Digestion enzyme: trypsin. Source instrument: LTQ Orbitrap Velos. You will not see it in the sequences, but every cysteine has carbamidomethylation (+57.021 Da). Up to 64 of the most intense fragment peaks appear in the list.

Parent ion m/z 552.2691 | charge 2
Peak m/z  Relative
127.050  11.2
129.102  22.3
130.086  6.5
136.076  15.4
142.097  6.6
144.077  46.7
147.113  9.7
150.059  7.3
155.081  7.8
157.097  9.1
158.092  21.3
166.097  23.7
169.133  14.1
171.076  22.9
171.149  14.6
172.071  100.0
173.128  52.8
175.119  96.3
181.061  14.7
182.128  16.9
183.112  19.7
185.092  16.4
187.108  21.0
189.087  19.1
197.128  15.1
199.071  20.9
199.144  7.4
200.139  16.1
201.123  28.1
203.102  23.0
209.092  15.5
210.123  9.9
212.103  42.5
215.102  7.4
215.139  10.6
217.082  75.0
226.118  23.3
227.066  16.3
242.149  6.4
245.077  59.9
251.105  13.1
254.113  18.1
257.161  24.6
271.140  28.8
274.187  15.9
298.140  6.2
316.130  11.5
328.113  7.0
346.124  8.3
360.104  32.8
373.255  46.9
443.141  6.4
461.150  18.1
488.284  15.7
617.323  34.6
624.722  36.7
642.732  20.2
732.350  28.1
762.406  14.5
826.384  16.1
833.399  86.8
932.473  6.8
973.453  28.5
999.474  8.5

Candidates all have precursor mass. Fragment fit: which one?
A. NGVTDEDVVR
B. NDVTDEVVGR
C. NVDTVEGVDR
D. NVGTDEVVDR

Select A (NGVTDEDVVR). How many b and y ions does each candidate match? 10 for A, 1 for B, 1 for C and 6 for D.

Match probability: 99%
Matched peaks:
ion	m/z
a2	144.077
y1-NH3	158.092
b2	172.071
y1	175.119
b3-NH3	254.113
y2-NH3	257.161
b3	271.140
y2	274.187
int(TDE-H2O)	328.113
int(TDE)	346.124
int(DED)	360.104
y3	373.255
int(TDED)	461.150
y4	488.284
y5	617.323
y6	732.350
y7	833.399
y8	932.473